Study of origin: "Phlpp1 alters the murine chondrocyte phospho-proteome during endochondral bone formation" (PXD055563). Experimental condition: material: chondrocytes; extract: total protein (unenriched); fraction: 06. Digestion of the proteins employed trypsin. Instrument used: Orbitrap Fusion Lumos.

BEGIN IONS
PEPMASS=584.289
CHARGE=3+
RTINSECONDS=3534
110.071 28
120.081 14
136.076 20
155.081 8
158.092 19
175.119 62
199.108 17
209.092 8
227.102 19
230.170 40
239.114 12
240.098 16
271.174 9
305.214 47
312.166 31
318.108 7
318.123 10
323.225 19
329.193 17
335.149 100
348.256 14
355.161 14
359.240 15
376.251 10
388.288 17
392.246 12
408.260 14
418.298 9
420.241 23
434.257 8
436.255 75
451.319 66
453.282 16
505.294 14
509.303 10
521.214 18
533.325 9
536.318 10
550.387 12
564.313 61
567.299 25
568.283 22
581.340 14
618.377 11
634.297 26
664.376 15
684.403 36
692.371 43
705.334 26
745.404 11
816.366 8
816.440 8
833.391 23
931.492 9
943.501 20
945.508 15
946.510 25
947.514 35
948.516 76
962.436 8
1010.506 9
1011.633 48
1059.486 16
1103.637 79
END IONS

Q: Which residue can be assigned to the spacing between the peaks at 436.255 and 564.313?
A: They sit 128.058 apart, and that matches glutamine (Q) (residue mass 128.059).

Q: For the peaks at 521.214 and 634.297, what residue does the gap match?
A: The separation is 113.083, consistent with leucine or isoleucine (L/I) at residue mass 113.084.

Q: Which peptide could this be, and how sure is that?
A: (+304.21)-MQQPEQALADC(+57.02)R [very strong, 99%]

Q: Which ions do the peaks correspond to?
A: 175.119 y1+, 335.149 y2+, 521.214 y4+, 634.297 y5+, 705.334 y6+, 833.391 y7+, 962.436 y8+, 1059.486 y9+, 436.255 b1+, 564.313 b2+, 692.371 b3+, 158.092 y1-NH3+, 318.123 y2-NH3+, 816.366 y7-NH3+, 408.260 a1+, 536.318 a2+, 664.376 a3+, 355.161 int. QPE, 305.214 whole tag

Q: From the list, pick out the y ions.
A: y1, y2, y4, y5, y6, y7, y8 and y9.